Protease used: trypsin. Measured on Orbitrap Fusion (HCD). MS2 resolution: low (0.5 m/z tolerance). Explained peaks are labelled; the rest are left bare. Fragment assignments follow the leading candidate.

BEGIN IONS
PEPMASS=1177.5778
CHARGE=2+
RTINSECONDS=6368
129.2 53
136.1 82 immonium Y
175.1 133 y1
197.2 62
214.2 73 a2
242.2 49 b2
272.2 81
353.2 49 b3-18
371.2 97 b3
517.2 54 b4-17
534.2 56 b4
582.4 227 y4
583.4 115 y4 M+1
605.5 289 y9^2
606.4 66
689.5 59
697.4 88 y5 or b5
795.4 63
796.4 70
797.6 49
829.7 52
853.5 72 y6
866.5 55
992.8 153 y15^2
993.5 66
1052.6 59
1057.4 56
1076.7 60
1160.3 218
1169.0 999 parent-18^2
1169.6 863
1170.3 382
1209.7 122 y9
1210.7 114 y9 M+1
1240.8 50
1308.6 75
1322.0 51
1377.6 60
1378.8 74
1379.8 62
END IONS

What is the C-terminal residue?
Arginine, R.

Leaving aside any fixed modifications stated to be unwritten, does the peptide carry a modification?
No, none.

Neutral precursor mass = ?
Neutral mass = 2 × (m/z − 1.00728) = 2353.141 Da.

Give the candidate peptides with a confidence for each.
QIEYYFSVDNLERDFFLR, almost certain, 99%

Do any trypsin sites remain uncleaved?
No cut occurred after R13, so the count is 1.